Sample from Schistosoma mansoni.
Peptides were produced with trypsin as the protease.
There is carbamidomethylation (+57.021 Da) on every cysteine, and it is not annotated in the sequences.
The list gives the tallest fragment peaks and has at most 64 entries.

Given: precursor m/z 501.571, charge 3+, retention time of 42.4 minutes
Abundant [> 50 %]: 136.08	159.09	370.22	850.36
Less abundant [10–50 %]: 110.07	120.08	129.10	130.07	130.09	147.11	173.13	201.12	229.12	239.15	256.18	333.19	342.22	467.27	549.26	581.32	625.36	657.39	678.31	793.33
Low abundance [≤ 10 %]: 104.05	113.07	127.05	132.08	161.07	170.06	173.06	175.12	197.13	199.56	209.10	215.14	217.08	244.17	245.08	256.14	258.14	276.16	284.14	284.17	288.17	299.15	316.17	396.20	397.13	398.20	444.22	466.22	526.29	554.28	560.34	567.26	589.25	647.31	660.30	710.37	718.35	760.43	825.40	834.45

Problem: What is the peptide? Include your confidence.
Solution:
  VRNPWGDESEWK, 99%

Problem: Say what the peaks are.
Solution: {"b2-17(2+)": 120.08, "y1-18": 129.10, "y1-17": 130.09, "y1": 147.11, "immonium W": 159.09, "internal-GD": 173.06, "internal-ES": 217.08, "b2-17": 239.15, "internal-DE": 245.08, "internal-PW-28": 256.14, "b2": 256.18, "internal-PW": 284.14, "y2-17": 316.17, "y2": 333.19, "a3": 342.22, "b3": 370.22, "y3-18": 444.22, "b4": 467.27, "y4": 549.26, "internal-RNPW": 554.28, "y5-18": 660.30, "y5": 678.31, "b6": 710.37, "y6": 793.33, "b7": 825.40, "y7": 850.36}

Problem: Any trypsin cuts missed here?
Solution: 1 missed, following R2.

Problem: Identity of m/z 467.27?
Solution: For m/z 467.27, the assignment is b4: the first 4 residues (VRNP), charge 1+.